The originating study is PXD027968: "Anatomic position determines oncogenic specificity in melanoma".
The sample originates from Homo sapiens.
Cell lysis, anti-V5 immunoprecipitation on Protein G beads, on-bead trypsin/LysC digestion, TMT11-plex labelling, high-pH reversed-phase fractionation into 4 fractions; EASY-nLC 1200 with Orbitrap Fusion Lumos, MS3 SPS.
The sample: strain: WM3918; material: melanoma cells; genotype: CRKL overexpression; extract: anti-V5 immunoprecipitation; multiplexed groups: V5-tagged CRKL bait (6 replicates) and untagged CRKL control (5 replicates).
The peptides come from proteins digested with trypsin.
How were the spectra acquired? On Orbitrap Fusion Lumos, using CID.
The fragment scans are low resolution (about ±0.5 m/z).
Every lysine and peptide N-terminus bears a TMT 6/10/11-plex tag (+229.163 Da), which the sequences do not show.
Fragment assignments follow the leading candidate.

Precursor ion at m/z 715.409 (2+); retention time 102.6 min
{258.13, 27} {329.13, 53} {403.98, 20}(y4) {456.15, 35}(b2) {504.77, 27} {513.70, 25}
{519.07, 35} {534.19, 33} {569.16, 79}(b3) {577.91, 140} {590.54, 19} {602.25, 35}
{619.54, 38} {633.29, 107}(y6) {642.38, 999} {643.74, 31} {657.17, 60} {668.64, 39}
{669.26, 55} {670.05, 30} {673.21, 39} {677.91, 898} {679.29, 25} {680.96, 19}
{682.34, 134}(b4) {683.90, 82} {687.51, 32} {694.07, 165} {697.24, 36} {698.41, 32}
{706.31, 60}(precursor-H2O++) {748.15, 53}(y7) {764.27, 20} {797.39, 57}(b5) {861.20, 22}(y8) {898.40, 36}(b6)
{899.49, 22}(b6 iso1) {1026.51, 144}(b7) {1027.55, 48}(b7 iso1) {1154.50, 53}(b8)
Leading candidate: LLLLDTQQEAG - 99%
Modifications: only the fixed ones
Chemical formula: C60[13C]4H109N14[15N]O21
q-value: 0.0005
From protein: Pre-rRNA-processing protein TSR1 homolog (TSR1, Q2NL82)
Protein's organism: Homo sapiens
Measured neutral mass: 1428.803 Da